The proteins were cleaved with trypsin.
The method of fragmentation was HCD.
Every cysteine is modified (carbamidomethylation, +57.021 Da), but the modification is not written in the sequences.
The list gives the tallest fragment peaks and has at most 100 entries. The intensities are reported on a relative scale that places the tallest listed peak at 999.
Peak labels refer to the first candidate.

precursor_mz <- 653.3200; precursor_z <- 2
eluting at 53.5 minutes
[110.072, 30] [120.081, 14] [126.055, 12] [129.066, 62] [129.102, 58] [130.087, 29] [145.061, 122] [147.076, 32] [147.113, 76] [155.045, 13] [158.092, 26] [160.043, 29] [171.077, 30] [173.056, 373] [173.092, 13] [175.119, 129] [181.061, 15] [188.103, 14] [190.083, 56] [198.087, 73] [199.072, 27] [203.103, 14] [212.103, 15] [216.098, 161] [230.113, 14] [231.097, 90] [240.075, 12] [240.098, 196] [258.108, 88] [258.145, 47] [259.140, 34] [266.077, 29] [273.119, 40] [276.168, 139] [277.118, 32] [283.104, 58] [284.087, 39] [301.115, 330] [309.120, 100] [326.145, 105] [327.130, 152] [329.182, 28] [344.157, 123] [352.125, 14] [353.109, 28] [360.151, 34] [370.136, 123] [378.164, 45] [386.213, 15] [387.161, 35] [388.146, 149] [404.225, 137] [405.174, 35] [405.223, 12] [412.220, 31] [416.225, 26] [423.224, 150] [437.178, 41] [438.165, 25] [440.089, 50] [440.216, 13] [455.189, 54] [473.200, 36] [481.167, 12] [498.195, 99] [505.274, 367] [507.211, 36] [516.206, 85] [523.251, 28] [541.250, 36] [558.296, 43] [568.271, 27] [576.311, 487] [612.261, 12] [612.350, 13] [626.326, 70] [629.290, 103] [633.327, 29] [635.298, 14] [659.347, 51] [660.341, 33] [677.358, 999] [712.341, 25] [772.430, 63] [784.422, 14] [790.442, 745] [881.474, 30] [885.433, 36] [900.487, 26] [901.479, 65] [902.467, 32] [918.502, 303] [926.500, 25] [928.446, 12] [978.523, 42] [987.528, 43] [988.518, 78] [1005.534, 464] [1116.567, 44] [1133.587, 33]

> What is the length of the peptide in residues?
Peptide length = 11 residues.

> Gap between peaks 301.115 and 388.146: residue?
The gap equals 87.031 and corresponds to serine (S), which has a residue mass of 87.032.

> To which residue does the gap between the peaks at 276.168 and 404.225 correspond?
gap=128.057; residue=glutamine (Q); residue mass=128.059

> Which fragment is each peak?
175.119 = y1 +R, 276.168 = y2 +T, 404.225 = y3 +Q, 505.274 = y4 +T, 576.311 = y5 +A, 677.358 = y6 +T, 790.442 = y7 +L, 918.502 = y8 +Q, 1005.534 = y9 +S, 1133.587 = y10 +Q, 173.056 = b1 +[Carbamyl]-E, 301.115 = b2 +Q, 388.146 = b3 +S, 516.206 = b4 +Q, 629.290 = b5 +L, 158.092 = y1-17, 259.140 = y2-17, 386.213 = y3-18, 558.296 = y5-18, 659.347 = y6-18, 772.430 = y7-18, 900.487 = y8-18, 901.479 = y8-17, 987.528 = y9-18, 1116.567 = y10-17, 283.104 = b2-18, 284.087 = b2-17, 370.136 = b3-18, 498.195 = b4-18, 612.261 = b5-17, 145.061 = a1, 273.119 = a2, 360.151 = a3, 173.092 = internal TA, 188.103 = internal QS-28, 198.087 = internal QS-18, 212.103 = internal TQ-18, 216.098 = internal QS, 230.113 = internal TQ, 326.145 = internal QSQ-18, 329.182 = internal SQL, 344.157 = internal QSQ

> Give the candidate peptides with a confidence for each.
[Carbamyl]-EQSQLTATQTR, probability 90%

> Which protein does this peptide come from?
Pre-mRNA-processing-splicing factor 8 (PRPF8, Q6P2Q9), residues 2035 to 2045.